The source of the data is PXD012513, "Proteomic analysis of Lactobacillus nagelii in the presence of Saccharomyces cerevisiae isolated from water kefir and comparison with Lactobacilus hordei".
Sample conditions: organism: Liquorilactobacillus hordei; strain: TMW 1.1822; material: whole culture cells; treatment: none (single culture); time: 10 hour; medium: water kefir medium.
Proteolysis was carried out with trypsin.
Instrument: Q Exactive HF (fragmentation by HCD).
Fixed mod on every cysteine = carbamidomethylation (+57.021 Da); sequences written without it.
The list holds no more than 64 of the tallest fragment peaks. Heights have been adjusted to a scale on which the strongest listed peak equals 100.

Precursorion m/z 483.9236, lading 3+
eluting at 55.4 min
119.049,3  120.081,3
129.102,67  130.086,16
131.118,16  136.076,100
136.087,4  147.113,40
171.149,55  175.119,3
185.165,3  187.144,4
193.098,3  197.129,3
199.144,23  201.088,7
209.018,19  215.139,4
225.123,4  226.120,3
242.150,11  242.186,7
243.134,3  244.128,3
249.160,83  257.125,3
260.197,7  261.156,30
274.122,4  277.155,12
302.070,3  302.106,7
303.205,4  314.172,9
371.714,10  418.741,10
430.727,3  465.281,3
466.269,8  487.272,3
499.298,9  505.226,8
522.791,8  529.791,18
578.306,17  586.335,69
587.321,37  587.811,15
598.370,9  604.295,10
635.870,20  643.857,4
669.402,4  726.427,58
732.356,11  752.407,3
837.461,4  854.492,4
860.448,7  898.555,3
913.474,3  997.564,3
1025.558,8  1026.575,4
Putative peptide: YIEALKQVEDNK (0.99)
Modified residues: none
Molecular formula: C64H104N16O22
Error: -1.5 ppm
Cleavages seen: 10 of 11
From protein: Large ribosomal subunit protein uL1 (rplA, A0A3S6QSG1)
Position in protein: 8-19
Species: Liquorilactobacillus hordei
Precursor neutral mass: 1448.749 Da
Residues whose order the peaks leave open: E9-D10
Peaks accounted for: Imm-Y = 136.076, a2 = 249.160, y1-H2O = 129.102, y1 = 147.113, y2 = 261.156, y10-H2O(2+) = 578.306, y1-NH3 = 130.086, b2 = 277.155, y6 = 732.356, y5 = 604.295, int. IEA = 314.172, y4 = 505.226, y9(2+) = 522.791, y7 = 860.448, y11(2+) = 643.857, y8(2+) = 487.272, y2-NH3 = 244.128, y7(2+) = 430.727